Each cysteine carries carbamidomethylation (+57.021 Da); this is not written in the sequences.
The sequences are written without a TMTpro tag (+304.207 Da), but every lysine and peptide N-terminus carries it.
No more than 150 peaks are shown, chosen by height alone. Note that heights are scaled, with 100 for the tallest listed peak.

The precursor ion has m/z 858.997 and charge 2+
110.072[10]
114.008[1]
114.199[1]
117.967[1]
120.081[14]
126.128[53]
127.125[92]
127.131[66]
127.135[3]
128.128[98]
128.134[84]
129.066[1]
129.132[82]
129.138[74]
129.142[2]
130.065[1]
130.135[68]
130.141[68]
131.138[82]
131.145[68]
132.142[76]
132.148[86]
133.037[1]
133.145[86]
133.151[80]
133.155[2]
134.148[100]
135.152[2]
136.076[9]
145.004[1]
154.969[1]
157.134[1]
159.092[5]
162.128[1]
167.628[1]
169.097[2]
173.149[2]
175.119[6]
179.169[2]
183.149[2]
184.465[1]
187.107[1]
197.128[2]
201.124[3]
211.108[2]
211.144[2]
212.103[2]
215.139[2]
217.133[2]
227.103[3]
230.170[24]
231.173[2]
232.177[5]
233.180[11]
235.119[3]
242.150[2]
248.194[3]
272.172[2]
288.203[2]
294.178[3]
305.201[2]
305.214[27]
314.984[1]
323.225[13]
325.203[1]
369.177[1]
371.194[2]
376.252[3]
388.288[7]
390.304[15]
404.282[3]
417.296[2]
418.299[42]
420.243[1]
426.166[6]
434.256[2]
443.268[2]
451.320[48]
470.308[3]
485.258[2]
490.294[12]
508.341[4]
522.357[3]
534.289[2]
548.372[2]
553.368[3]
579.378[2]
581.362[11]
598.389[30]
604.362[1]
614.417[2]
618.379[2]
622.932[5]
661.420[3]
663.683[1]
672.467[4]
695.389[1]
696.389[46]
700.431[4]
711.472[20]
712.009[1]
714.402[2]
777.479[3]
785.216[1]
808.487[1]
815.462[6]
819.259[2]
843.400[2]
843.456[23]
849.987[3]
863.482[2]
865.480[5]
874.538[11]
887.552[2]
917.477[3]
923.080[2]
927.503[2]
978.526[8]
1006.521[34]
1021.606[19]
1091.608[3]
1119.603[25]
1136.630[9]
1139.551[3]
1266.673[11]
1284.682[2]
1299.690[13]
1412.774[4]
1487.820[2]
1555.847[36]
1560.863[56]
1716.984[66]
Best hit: LYDFYLFK
Confidence: secure
PTMs: only the fixed ones
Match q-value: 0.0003
Source protein: Glutamine-rich protein 1 (QRICH1, A0A9F2QZB3)
Order taken from the database: none
Annotation: 120.08 = Imm-F; 126.13 = reporter ion; 127.13 = reporter ion; 127.13 = reporter ion; 127.14 = reporter ion; 128.13 = reporter ion; 128.13 = reporter ion; 129.13 = reporter ion; 129.14 = reporter ion; 129.14 = reporter ion; 130.14 = reporter ion; 130.14 = reporter ion; 131.14 = reporter ion; 131.15 = reporter ion; 132.14 = reporter ion; 132.15 = reporter ion; 133.15 = reporter ion; 133.15 = reporter ion; 133.16 = reporter ion; 134.15 = reporter ion; 135.15 = reporter ion; 136.08 = Imm-Y; 305.21 = intact tag; 390.30 = a1; 418.30 = b1; 426.17 = int(YDF); 451.32 = y1; 553.37 = a2; 581.36 = b2; 598.39 = y2; 696.39 = b3; 711.47 = y3; 815.46 = a4; 843.46 = b4; 849.99 = prec-H2O^2; 874.54 = y4; 978.53 = a5; 1006.52 = b5; 1021.61 = y5; 1091.61 = a6; 1119.60 = b6; 1136.63 = y6; 1266.67 = b7; 1299.69 = y7; 1716.98 = prec

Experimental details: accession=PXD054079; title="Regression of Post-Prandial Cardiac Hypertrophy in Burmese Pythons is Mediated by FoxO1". Organism of origin: Python bivittatus. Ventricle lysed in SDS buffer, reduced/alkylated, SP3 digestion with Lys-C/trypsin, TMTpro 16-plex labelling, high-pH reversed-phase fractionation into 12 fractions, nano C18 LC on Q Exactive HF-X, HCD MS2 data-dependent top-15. The sample: material: heart ventricle tissue; mixed: pooled feeding timepoints (TMT multiplex). The proteins had been digested by trypsin. Tandem mass spectra were obtained on Q Exactive HF-X. Fragments with a clear isotope pattern were recalculated as singly charged ions.